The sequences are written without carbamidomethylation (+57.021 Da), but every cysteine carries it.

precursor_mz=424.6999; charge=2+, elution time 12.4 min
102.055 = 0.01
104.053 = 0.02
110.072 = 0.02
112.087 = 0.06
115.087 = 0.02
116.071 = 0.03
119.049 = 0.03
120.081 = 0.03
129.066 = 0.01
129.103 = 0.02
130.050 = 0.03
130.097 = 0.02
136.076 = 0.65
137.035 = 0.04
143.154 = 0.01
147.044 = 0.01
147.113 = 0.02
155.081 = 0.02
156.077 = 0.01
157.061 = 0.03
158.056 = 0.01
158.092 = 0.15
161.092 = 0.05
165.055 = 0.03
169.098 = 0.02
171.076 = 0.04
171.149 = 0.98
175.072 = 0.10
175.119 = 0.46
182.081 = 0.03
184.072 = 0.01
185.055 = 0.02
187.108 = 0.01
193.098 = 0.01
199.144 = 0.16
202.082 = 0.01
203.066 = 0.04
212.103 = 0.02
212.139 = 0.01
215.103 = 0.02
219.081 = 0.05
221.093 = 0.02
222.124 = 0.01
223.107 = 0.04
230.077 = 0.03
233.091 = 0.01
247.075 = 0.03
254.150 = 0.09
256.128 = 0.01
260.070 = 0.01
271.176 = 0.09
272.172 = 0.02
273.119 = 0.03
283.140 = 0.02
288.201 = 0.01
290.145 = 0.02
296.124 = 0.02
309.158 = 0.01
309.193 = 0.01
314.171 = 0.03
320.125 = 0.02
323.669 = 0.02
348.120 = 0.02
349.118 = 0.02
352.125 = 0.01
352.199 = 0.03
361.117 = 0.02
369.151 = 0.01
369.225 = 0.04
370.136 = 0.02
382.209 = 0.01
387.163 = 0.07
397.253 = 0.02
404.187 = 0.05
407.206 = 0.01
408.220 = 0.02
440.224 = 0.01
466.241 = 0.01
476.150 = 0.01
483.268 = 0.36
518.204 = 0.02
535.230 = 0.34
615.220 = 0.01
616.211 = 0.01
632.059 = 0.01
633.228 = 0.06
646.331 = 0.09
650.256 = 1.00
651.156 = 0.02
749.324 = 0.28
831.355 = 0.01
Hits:
  VVDMNDR, probability 99%
Monoisotopic mass: 847.3858 Da
Peak assignments:
y1	175.12
y2	290.15
y3	404.19
y4	535.23
y5	650.26
y6	749.32
b2	199.14
b3	314.17
y1-NH3	158.09
y2-NH3	273.12
y3-NH3	387.16
y4-NH3	518.20
y5-NH3	633.23
a2	171.15
int VD-CO	187.11
int ND-CO	202.08
int VD	215.10
int DM-CO	219.08
int ND	230.08
int DM	247.08
int DMN	361.12
M immonium	104.05
R-NH3 immonium	112.09

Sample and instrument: Cleaved with trypsin. Precursors were fragmented using HCD; instrument: Q Exactive HF.